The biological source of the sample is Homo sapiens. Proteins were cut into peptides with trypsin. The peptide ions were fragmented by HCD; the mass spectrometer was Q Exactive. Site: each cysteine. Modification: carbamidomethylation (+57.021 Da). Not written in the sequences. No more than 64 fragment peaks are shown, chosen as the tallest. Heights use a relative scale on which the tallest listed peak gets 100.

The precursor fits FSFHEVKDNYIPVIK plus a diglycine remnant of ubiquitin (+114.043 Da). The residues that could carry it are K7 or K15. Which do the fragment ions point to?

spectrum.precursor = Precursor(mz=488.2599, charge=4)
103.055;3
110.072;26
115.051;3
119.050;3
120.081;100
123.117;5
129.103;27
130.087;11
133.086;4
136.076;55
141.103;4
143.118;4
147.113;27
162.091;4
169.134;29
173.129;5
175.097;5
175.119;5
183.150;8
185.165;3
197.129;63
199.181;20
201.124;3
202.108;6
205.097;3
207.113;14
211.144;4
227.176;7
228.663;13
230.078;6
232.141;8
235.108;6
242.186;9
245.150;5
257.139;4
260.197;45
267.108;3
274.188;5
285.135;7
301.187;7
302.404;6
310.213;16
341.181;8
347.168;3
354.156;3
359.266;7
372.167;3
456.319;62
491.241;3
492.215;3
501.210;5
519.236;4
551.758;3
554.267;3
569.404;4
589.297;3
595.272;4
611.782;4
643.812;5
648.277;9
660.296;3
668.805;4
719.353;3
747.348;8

Position of the modification: K7. Written out: FSFHEVK(gg)DNYIPVIK. On the basis of y1 at 147.113, y2 at 260.197 and y4 at 456.319, the site that fits is K7, not K15.

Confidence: 0.99
Ion assignments: 110.072 [imm(H)] | 120.081 [imm(F)] | 129.103 [y1-18] | 130.087 [y1-17] | 136.076 [imm(Y)] | 147.113 [y1] | 169.134 [int PV-28] | 183.150 [int IP-28] | 197.129 [int PV] | 207.113 [a2] | 211.144 [int IP] | 228.663 [y4^2+] | 230.078 [int DN] | 235.108 [b2] | 242.186 [y2-18] | 257.139 [int FH-28] | 260.197 [y2] | 267.108 [int HE] | 285.135 [int FH] | 310.213 [int IPV] | 354.156 [int SFH-18] | 359.266 [y3] | 372.167 [int SFH] | 456.319 [y4] | 491.241 [a4] | 501.210 [int SFHE] | 519.236 [b4] | 569.404 [y5] | 648.277 [b5] | 719.353 [a6] | 747.348 [b6]